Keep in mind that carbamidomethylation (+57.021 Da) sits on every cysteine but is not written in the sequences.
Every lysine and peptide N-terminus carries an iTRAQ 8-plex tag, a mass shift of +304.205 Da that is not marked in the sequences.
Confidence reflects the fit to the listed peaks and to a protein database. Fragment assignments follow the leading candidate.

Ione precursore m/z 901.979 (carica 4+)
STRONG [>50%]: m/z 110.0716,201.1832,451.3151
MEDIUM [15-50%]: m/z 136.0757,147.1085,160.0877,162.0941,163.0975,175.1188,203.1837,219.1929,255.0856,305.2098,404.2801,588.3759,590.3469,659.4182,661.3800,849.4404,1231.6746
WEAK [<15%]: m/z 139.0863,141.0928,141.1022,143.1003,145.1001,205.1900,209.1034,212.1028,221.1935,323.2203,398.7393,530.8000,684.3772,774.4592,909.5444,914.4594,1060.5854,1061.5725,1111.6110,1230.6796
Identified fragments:
m/z 451.3151: y1 +K
m/z 588.3759: y2 +H
m/z 659.4182: y3 +A
m/z 398.7393: y4(2+) +H
m/z 909.5444: y5 +L
m/z 1111.6110: y7 +SD
m/z 404.2801: b1 +V
m/z 590.3469: b3 +AD
m/z 661.3800: b4 +A
m/z 774.4592: b5 +L
m/z 1060.5854: b8 +TNA
m/z 1230.6796: b10 +VA
m/z 684.3772: b11(2+) +H
m/z 914.4594: b15(2+)
m/z 209.1034: int AH
m/z 212.1028: int PN
m/z 110.0716: imm H
m/z 305.2098: tag ion
m/z 1231.6746: b10+i
Ranking:
- VADALTNAVAHVDDMPNALSALSDLHAHK (almost certain)
Modifications: only the fixed ones | Molecular formula: C142[13C]14H254N44[15N]2O49S | Bond coverage: 14 of 28 | From protein: Hemoglobin subunit alpha (HBA1, P69905) | Order not shown by the fragments: A2-D3, T6-A8, V9-A10, V12-M15, P16-L22, S23-D24

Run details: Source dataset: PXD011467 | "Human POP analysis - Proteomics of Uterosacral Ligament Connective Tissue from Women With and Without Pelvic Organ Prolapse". The analysed material came from Homo sapiens. Peptides were produced with trypsin as the protease. Mass spectrometer used: Q Exactive.